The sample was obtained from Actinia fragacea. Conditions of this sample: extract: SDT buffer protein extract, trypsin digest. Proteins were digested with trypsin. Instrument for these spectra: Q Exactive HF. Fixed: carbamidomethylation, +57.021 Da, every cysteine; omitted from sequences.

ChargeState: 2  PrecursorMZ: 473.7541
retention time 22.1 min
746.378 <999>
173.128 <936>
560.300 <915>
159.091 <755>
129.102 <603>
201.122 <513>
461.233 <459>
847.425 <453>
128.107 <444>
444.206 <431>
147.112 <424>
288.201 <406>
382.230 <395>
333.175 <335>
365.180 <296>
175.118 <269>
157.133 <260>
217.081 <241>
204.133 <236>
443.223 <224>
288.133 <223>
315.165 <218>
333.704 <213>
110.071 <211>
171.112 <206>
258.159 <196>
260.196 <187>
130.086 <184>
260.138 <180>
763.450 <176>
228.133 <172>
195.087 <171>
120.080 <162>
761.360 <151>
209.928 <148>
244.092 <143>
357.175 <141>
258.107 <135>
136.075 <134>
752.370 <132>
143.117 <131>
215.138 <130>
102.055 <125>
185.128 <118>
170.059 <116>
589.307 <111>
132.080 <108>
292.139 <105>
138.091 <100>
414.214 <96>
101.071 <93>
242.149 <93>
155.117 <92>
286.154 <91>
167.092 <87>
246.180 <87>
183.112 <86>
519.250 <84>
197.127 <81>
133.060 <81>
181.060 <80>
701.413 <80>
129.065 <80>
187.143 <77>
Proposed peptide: VTWVQEGK (confident, 99%)
Modified residues: none
Calculated mass: 945.4920 Da
Mass error: +1.8 ppm
Share of listed intensity explained: 62%
Bonds covered: 7 of 7
Neutral mass: 945.494 Da
Termini: one end was not made by the enzyme
Order not shown by the fragments: none
Peak labels: imm. Q 101.071, imm. E 102.055, y_1-H2O 129.102, y_1-NH3 130.086, y_1 147.112, imm. W 159.091, a_2 173.128, b_2-H2O 183.112, b_2 201.122, y_2 204.133, int(VQ) 228.133, int(QE) 258.107, int(WV-CO) 258.159, int(TW-CO) 260.138, int(WV) 286.154, int(TW) 288.133, y_3-H2O 315.165, y_3 333.175, int(VQE) 357.175, y_6-NH3²⁺ 365.180, int(WVQ) 414.214, y_4-H2O 443.223, y_4-NH3 444.206, y_4 461.233, y_5 560.300, y_6 746.378, y_7 847.425